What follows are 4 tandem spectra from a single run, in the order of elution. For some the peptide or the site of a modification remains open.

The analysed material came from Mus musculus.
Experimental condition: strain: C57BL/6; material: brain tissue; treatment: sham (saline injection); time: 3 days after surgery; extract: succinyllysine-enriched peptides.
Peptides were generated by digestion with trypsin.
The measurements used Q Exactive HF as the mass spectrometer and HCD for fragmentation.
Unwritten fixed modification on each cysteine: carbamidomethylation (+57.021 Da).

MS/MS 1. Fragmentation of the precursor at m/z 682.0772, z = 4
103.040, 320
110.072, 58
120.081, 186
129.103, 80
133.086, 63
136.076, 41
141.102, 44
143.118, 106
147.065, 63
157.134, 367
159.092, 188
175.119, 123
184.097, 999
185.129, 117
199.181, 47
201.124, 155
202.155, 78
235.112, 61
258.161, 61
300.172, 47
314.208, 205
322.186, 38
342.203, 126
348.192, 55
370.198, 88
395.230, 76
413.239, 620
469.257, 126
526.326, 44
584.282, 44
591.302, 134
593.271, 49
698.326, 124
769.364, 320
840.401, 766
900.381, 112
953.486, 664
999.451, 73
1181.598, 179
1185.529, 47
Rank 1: GIWHNNEK[Succinyl]SFLIWVNEEDHTR with an M+1 precursor (confidence 40%)
Measured neutral mass: 2724.280 Da (M+1 peak)
Ion assignments: 159.092 -> imm(W); 120.081 -> imm(F); 175.119 -> y1; 900.381 -> y7; 143.118 -> a2; 999.451 -> y8; 110.072 -> imm(H); 593.271 -> y9^2+; 1185.529 -> y9

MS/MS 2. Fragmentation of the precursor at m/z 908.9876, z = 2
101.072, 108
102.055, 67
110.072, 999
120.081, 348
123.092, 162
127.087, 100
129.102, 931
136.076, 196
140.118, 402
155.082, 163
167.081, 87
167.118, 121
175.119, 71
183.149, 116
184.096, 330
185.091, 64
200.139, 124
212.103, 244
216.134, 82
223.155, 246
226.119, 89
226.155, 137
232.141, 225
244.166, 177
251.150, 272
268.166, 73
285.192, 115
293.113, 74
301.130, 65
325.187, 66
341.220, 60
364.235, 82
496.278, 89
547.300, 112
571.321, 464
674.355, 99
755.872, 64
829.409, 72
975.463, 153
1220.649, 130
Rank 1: GPLK[Succinyl]TPIAAGHPSMNLL (confidence 40%)
Measured neutral mass: 1815.961 Da
Ion assignments: 110.072 -> imm(H); 155.082 -> b2; 1220.649 -> y12; 547.300 -> internal PIAAGH; 127.087 -> a2; 674.355 -> y6; 496.278 -> b4; 268.166 -> b3; 341.220 -> y3-H2O

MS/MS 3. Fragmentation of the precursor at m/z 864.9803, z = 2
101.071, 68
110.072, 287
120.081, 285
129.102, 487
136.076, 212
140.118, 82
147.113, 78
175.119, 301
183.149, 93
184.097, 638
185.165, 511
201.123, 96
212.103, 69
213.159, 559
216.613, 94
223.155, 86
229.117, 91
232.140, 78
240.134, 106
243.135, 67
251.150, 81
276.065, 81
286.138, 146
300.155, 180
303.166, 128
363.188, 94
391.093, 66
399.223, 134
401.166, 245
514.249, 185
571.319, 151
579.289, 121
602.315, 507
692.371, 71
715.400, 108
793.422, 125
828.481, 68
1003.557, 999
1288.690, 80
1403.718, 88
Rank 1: LVIN[Deamidated]GK[Succinyl]PITIFQER (confidence 90%)
Modifications: deamidation on N4 and succinylation on K6; Calculated monoisotopic mass: 1727.9458 Da; Measured neutral mass: 1727.946 Da
Ion assignments: 1003.557 -> y8; 213.159 -> b2; 185.165 -> a2; 175.119 -> y1; 120.081 -> imm(F); 401.166 -> internal N[Deamidated]GK[Succinyl]; 514.249 -> internal IN[Deamidated]GK[Succinyl]; 286.138 -> internal IN[Deamidated]G; 793.422 -> y6; 579.289 -> y4; 1403.718 -> y11; 1288.690 -> y10; 692.371 -> y5; 101.071 -> imm(Q)

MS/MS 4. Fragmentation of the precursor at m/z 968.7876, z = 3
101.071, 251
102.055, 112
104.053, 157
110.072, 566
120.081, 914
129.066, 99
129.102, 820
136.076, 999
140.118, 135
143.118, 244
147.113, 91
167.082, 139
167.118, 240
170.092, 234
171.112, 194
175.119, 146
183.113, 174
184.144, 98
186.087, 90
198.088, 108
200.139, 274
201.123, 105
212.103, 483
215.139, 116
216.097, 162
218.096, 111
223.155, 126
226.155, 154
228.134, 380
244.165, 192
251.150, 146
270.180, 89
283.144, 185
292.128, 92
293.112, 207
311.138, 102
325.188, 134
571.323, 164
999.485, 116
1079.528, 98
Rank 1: no reliable match
Measured neutral mass: 2903.341 Da